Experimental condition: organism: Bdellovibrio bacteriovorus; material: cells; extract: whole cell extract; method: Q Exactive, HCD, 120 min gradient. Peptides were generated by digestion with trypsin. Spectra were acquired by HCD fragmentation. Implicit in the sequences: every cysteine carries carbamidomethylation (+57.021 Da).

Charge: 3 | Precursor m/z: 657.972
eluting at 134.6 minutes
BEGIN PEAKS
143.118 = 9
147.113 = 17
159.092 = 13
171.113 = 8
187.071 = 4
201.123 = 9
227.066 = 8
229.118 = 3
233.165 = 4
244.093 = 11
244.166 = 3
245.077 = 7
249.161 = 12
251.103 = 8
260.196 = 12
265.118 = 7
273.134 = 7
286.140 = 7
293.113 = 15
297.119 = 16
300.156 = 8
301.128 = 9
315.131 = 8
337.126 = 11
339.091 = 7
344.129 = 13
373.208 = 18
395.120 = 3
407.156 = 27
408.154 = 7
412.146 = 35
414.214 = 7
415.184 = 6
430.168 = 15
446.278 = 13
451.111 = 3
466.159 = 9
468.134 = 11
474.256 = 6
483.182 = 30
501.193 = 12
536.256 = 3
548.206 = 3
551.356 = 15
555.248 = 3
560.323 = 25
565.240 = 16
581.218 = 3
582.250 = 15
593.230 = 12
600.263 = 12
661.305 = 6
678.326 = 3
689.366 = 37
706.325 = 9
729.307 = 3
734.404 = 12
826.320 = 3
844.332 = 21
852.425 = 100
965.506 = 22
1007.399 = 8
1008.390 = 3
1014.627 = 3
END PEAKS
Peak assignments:
147.113 → y1 +K
260.196 → y2 +I
446.278 → y3 +W
560.323 → y4 +N
689.366 → y5 +E
852.425 → y6 +Y
965.506 → y7 +I
187.071 → b2 +EG
315.131 → b3 +Q
501.193 → b5 +DA
600.263 → b6 +V
729.307 → b7 +E
844.332 → b8 +D
1007.399 → b9 +Y
474.256 → y7-H2O²⁺
297.119 → b3-H2O
412.146 → b4-H2O
483.182 → b5-H2O
582.250 → b6-H2O
826.320 → b8-H2O
143.118 → internal AV-CO
171.113 → internal AV
201.123 → internal VE-CO
227.066 → internal ED-H2O
229.118 → internal VE
244.093 → internal QD
245.077 → internal ED
265.118 → internal YE-CO
273.134 → internal NW-CO
286.140 → internal DAV
293.113 → internal YE
300.156 → internal AVE
301.128 → internal NW
407.156 → internal YEN
414.214 → internal NWI
415.184 → internal DAVE
555.248 → internal DYIY
159.092 → imm W
Sequences that fit: {"EGQDAVEDYIYENWIK": "firm"}
Modifications: none | Elemental formula: C89H126N20O31 | Share of listed intensity explained: 73% | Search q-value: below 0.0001 | Protein match: Probable GTP-binding protein EngB (engB, Q6MPP2) | Taxon: Bdellovibrio bacteriovorus | Observed mass: 1970.894 Da | Residues the ladder does not order: E1-G2, D4-A5